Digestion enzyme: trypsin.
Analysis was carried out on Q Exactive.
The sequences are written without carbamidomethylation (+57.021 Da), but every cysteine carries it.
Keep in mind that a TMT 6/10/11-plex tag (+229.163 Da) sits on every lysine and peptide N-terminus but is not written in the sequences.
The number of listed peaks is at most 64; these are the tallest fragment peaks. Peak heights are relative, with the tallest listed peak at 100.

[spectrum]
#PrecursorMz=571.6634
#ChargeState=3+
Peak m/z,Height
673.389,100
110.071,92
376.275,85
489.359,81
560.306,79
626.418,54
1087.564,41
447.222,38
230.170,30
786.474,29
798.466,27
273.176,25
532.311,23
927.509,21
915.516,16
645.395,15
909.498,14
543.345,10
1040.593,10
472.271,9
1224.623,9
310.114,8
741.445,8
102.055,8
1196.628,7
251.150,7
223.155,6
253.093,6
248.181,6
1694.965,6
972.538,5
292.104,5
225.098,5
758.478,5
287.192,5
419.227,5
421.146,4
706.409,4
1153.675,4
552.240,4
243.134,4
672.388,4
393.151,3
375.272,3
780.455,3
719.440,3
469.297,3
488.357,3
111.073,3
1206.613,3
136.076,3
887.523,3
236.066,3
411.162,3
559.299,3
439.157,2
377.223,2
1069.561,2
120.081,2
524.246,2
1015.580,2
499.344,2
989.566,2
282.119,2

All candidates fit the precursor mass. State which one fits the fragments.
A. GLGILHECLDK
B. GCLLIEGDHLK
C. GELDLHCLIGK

Selected: B, GCLLIEGDHLK. Match counts for b and y ions: 2 for A, 17 for B and 2 for C.

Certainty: confident
Fragment annotation: y1 +K (376.28), y2 +L (489.36), y3 +H (626.42), y4 +D (741.45), y5 +G (798.47), y6 +E (927.51), y7 +I (1040.59), y8 +L (1153.68), b1 +G (287.19), b2 +C (447.22), b3 +L (560.31), b4 +L (673.39), b5 +I (786.47), b6 +E (915.52), b7 +G (972.54), b8 +D (1087.56), b9 +H (1224.62), y5-H2O (780.46), y6-H2O (909.50), b8-H2O (1069.56), b9-H2O (1206.61), a2 (419.23), a3 (532.31), a4 (645.40), a5 (758.48), a6 (887.52), a9 (1196.63), internal HL-CO (223.16), internal DH-CO (225.10), internal IE (243.13), internal HL (251.15), internal DH (253.09), internal GDH (310.11), internal EGDH (439.16), imm E (102.06), imm H (110.07), intact tag (230.17), imm H M+1 (111.07)